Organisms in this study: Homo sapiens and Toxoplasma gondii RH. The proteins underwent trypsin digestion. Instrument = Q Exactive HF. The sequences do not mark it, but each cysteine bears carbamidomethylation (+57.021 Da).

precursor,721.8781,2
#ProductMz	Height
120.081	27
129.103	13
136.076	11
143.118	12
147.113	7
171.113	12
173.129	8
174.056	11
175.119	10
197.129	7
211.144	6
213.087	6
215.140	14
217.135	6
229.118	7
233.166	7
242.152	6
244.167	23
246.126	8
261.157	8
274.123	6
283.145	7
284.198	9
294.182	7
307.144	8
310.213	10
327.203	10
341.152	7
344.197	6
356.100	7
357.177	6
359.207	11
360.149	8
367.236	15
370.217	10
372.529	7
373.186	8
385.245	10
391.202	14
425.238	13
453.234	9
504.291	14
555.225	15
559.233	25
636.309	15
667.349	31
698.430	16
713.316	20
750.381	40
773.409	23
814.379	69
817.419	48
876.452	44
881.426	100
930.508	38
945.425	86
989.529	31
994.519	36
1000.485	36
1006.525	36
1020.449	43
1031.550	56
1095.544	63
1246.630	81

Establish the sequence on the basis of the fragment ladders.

For precursor m/z 721.8781 and charge 2+: neutral mass 1441.742 Da.

Reading from the C-terminal end, the y series starts at water plus a proton (19.018):
y1 147.113: +128.095 = K
y2 244.167: +97.054 = P
y3 391.202: +147.035 = M(+15.99)
y4 504.291: +113.089 = L/I
y5 667.349: +163.058 = Y
y6 814.379: +147.030 = M(+15.99)
y7 945.425: +131.046 = M
Spacing between the final y ion and MH+: 497.32 = an unread stretch

Reading from the N-terminal end, the b series starts at a proton (1.007):
b2 171.113: +170.106 = a gap consistent with A + V, or G + L/I
b3 284.198: +113.085 = L/I
b4 385.245: +101.047 = T

Joining the ladders at b 385.245 and y 945.425: 113.09 = L/I

Reading, N- to C-terminus: <170.106>LTLMM(ox)YLM(ox)PK (unresolved stretches are given as masses). Each L may be isoleucine.

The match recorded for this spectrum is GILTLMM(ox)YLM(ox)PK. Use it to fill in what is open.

170.106: GI, 170.106 by calculation
Calculated mass 1441.738 Da; observed 1441.742 Da.

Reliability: highly likely, 95%
Fragment assignments: 129.103 y1-H2O | 136.076 imm. Y | 143.118 a2 | 147.113 y1 | 171.113 b2 | 244.167 y2 | 284.198 b3 | 327.203 y3-CH4SO | 367.236 b4-H2O | 385.245 b4 | 391.202 y3 | 504.291 y4 | 667.349 y5 | 814.379 y6 | 881.426 y7-CH4SO | 945.425 y7